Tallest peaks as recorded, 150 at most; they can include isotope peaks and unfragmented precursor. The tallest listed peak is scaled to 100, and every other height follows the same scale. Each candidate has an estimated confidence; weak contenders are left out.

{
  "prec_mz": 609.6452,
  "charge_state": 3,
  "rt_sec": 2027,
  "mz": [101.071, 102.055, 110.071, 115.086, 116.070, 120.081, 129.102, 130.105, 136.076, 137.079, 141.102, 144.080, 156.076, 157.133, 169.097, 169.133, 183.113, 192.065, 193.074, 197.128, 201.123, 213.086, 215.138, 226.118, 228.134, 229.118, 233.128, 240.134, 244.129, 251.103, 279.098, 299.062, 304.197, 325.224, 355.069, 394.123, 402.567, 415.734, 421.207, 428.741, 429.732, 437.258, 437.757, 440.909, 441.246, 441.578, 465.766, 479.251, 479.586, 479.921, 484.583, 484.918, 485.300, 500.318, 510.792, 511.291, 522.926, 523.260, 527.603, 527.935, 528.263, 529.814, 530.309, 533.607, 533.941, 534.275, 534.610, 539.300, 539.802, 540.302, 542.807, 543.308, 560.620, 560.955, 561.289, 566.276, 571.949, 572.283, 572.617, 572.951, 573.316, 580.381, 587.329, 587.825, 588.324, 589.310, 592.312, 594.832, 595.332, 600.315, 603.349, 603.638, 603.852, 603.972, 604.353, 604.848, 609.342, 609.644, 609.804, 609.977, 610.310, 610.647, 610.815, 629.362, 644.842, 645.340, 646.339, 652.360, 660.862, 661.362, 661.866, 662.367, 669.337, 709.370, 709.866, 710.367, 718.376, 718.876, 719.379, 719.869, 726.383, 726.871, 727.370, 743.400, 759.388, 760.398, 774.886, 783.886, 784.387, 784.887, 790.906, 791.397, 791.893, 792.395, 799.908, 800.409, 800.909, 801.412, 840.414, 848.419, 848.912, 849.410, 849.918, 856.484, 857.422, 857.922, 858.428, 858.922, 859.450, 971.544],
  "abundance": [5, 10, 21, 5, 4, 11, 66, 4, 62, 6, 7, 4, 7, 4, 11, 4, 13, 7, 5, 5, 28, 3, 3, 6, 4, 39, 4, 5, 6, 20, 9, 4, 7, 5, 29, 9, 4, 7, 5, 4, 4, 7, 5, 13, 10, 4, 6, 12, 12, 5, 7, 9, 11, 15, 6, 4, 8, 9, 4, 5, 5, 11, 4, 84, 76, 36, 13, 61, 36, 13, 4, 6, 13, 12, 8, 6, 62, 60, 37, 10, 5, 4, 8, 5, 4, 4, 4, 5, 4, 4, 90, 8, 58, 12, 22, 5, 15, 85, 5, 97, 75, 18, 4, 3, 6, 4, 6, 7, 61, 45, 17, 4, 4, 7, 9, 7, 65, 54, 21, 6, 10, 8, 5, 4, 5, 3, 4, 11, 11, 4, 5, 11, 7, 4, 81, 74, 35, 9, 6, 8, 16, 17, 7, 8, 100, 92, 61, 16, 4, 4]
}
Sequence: IDYDDKGFPLGQRRF
Conf.: 0.99
Lower-ranked matches: none close
Modifications: none
Molecular formula: C83H123N23O24
Calculated monoisotopic mass: 1825.9111 Da
Species: Diaphorina citri
Measured neutral mass: 1825.914 Da
Order not fixed by the main ion series: P9-F15
Matched peaks: 101.071 (Imm-Q); 120.081 (Imm-F); 136.076 (Imm-Y); 137.079 (Imm-Y 13C); 201.123 (a2+); 229.118 (b2+); 244.129 (int DK); 251.103 (int DY-CO); 279.098 (int DY); 394.123 (int DYD); 428.741 (y7-NH3++); 437.258 (y7++); 437.757 (y7++ 13C); 479.251 (y12+++); 479.586 (y12+++ 13C); 479.921 (y12+++ 13C2); 510.792 (y8++); 511.291 (y8++ 13C); 533.607 (y13+++); 533.941 (y13+++ 13C); 534.275 (y13+++ 13C2); 534.610 (y13+++ 13C3); 539.300 (y9++); 539.802 (y9++ 13C); 540.302 (y9++ 13C2); 571.949 (y14+++); 572.283 (y14+++ 13C); 572.617 (y14+++ 13C2); 572.951 (y14+++ 13C3); 594.832 (y10-NH3++); 595.332 (y10-NH3++ 13C); 603.349 (y10++); 603.638 (prec-H2O+++); 603.852 (y10++ 13C); 603.972 (prec-NH3+++); 604.353 (y10++ 13C2); 609.644 (prec+++); 609.977 (prec+++ 13C); 610.310 (prec+++ 13C2); 610.647 (prec+++ 13C3); 646.339 (y5-NH3+); 660.862 (y11++); 661.362 (y11++ 13C); 661.866 (y11++ 13C2); 662.367 (y11++ 13C3); 709.370 (y12-H2O++); 709.866 (y12-NH3++); 710.367 (y12-NH3++ 13C); 718.376 (y12++); 718.876 (y12++ 13C); 719.379 (y12++ 13C2); 790.906 (y13-H2O++); 791.397 (y13-NH3++); 791.893 (y13-NH3++ 13C); 792.395 (y13-NH3++ 13C2); 799.908 (y13++); 800.409 (y13++ 13C); 800.909 (y13++ 13C2); 801.412 (y13++ 13C3); 848.419 (y14-H2O++); 848.912 (y14-NH3++); 849.410 (y14-NH3++ 13C); 849.918 (y14-NH3++ 13C2); 856.484 (y7-NH3+); 857.422 (y14++); 857.922 (y14++ 13C); 858.428 (y14++ 13C2); 858.922 (y14++ 13C3)

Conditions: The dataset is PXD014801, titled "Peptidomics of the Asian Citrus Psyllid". In terms of species, the sample is from Diaphorina citri. Prep note: protease digestion skipped. Instrument: Orbitrap Fusion Lumos.